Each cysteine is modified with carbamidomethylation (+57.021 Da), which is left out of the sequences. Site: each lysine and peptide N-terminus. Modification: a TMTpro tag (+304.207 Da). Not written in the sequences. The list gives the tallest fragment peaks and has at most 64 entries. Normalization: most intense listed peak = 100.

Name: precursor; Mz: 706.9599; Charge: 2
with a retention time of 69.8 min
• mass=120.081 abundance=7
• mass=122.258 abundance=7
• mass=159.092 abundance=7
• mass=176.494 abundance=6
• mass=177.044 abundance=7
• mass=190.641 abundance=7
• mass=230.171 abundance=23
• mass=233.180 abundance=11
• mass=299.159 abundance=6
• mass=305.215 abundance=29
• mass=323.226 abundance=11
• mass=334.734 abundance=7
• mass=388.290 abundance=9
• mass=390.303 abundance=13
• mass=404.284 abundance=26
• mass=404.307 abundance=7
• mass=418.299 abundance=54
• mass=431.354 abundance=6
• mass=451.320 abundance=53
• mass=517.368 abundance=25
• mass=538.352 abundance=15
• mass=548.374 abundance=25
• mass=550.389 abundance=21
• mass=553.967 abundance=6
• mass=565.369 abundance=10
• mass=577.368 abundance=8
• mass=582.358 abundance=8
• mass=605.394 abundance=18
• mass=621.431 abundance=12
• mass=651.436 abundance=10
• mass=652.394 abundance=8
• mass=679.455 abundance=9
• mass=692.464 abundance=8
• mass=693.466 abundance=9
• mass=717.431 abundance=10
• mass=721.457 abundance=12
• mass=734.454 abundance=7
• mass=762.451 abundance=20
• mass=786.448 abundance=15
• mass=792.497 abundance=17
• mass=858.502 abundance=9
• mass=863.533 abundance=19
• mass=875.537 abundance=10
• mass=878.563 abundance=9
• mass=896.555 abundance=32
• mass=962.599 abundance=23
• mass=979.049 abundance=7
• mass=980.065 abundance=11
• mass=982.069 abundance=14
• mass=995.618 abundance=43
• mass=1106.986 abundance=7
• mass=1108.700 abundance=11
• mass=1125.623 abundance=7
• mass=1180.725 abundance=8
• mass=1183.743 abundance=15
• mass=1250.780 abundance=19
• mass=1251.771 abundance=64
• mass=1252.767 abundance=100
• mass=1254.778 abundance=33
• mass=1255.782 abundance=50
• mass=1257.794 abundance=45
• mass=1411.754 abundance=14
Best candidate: IVGFAAVK [near certain, 99%]
Elemental formula: C55[13C]14H115N11[15N]4O15
Error: +0.3 ppm
Explained intensity: 34%
Bonds covered: 6 of 7
Source protein: Nesprin-1 (Syne1, Q6ZWR6)
Precursor neutral mass: 1411.905 Da
Order taken from the database: G3-F4
Marked peaks:
418.299  b1
451.320  y1
995.618  y7
896.555  y6
305.215  cleaved tag
517.368  b2
962.599  b7
550.389  y2
863.533  b6
792.497  b5
390.303  a1
721.457  b4
621.431  y3
693.466  a4
692.464  y4
120.081  Imm-F

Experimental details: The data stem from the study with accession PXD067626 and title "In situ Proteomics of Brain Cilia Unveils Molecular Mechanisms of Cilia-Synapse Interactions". The biological source of the sample is Mus musculus. Sample details: extract: streptavidin-enriched biotinylated proteins; fraction: fraction 11. The protein sample was treated with trypsin for digestion. Fragmentation method: HCD.